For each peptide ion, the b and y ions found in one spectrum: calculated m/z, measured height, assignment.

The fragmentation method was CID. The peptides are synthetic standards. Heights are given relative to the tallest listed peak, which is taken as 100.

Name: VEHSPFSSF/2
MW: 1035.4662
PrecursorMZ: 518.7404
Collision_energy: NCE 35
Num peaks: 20
166.086 69 y1
229.118 3 b2
253.118 77 y2
340.150 25 y3
349.169 2 b6++
366.177 9 b3
392.685 6 b7++
404.685 21 y7++
436.201 74 b8++
453.209 21 b4
469.206 6 y8++
487.219 22 y4
550.262 3 b5
584.271 16 y5
671.304 10 y6
697.330 88 b6
784.362 83 b7
808.362 6 y7
871.394 100 b8
937.405 1 y8

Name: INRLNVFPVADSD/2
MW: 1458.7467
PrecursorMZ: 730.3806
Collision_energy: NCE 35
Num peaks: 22
221.077 1 y2
336.104 2 y3
384.235 3 b3
407.141 4 y4
497.319 4 b4
506.209 2 y5
527.314 3 b9++
562.832 6 b10++
603.262 89 y6
611.362 6 b5
620.346 13 b11++
663.862 21 b12++
710.431 53 b6
750.330 47 y7
849.399 3 y8
857.499 100 b7
954.552 2 b8
963.442 3 y9
1053.620 25 b9
1076.526 2 y10
1124.657 11 b10
1239.684 3 b11

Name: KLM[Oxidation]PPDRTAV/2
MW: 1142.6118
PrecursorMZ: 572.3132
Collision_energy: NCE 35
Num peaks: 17
242.186 4 b2
290.171 2 y3
329.680 1 y6++
378.206 11 y7++
389.222 18 b3
427.731 2 b7++
446.272 15 y4
451.724 10 y8++
478.255 4 b8++
508.266 4 y9++
513.774 15 b9++
561.299 1 y5
658.352 7 y6
698.354 9 b6
755.405 100 y7
902.440 20 y8
1015.524 13 y9

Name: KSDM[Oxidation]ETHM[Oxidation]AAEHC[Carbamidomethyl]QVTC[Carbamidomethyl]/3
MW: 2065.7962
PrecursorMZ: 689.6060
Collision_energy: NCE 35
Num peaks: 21
280.096 15 y2
379.165 1 y3
423.177 2 b7++
496.694 4 b8++
532.213 2 b9++
567.731 2 b10++
607.239 2 b5
632.253 2 b11++
667.254 3 y5
680.266 5 y11++
700.782 2 b12++
730.789 4 y12++
780.797 5 b13++
804.313 2 y6
845.346 12 b7
868.828 2 y14++
894.361 100 b15++
926.342 2 y15++
944.885 69 b16++
969.858 10 y16++
1075.430 2 y9

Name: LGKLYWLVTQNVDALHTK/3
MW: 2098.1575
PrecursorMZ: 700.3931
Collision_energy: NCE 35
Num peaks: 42
248.160 8 y2
299.208 12 b3
381.221 3 b6++
385.219 16 y3
392.222 5 y7++
412.292 18 b4
437.763 10 b7++
449.243 6 y8++
487.297 6 b8++
498.303 14 y4
513.272 16 y9++
537.821 13 b9++
563.796 68 y10++
569.341 35 y5
575.355 29 b5
601.850 12 b10++
613.330 32 y11++
658.872 29 b11++
669.872 40 y12++
684.367 100 y6
708.406 2 b12++
761.434 37 b6
762.912 40 y13++
765.919 12 b13++
783.436 33 y7
801.438 6 b14++
844.444 52 y14++
857.980 5 b15++
874.519 47 b7
897.479 67 y8
900.986 40 y15++
926.509 42 b16++
965.033 7 y16++
973.587 79 b8
977.033 10 b17++
993.544 6 y17++
1025.537 18 y9
1074.635 18 b9
1126.585 31 y10
1202.693 7 b10
1225.654 7 y11
1316.736 1 b11

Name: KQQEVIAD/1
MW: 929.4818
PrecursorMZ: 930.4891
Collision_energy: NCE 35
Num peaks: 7
385.219 4 b3
514.262 6 b4
613.330 35 b5
674.336 4 y6
726.414 100 b6
797.452 95 b7
802.394 7 y7